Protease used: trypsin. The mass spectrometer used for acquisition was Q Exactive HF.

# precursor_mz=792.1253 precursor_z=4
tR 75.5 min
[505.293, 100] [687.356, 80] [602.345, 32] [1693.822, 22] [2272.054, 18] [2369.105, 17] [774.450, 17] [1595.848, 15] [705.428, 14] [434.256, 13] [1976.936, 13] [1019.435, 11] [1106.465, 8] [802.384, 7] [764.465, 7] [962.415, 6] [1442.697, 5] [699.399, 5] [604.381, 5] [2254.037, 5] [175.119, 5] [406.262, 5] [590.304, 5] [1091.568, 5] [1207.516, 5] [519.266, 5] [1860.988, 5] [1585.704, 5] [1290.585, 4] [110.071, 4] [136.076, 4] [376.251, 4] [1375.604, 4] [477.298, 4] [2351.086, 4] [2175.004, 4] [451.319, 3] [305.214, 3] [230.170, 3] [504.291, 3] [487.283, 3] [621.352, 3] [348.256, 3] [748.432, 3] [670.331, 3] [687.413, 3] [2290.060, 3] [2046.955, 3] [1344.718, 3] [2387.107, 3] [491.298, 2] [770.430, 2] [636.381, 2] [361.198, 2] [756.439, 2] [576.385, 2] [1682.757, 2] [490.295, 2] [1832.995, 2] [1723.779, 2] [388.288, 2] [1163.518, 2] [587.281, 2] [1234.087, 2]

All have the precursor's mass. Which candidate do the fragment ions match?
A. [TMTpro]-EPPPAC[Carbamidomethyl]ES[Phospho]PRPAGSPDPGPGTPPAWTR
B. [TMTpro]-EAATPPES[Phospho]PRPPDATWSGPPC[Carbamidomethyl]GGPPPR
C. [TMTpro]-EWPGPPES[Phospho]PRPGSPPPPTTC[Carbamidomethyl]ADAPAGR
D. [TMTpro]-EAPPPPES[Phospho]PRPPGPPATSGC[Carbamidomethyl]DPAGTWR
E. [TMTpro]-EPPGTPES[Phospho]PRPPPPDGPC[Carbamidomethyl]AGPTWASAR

Pick D, [TMTpro]-EAPPPPES[Phospho]PRPPGPPATSGC[Carbamidomethyl]DPAGTWR.

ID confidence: almost certain
Marked peaks: 505.29 is b_2 | 687.36 is y_6 | 602.35 is b_3 | 1693.82 is b_13 | 2272.05 is y_22-H3PO4 | 2369.11 is y_23-H3PO4 | 1595.85 is b_13-H3PO4 | 434.26 is b_1 | 1976.94 is y_19 | 1019.44 is y_9 | 1106.47 is y_10 | 802.38 is y_7 | 962.42 is y_8 | 1442.70 is b_10 | 699.40 is b_4 | 175.12 is y_1 | 406.26 is a_1 | 590.30 is y_5 | 1091.57 is b_8-H3PO4 | 1207.52 is y_11 | 519.27 is y_4 | 1860.99 is b_16-H3PO4 | 1375.60 is y_13 | 477.30 is a_2 | 2175.00 is y_21-H3PO4 | 305.21 is intact tag | 487.28 is b_2-H2O | 670.33 is y_6-NH3 | 1344.72 is b_10-H3PO4 | 361.20 is y_2 | 1723.78 is y_17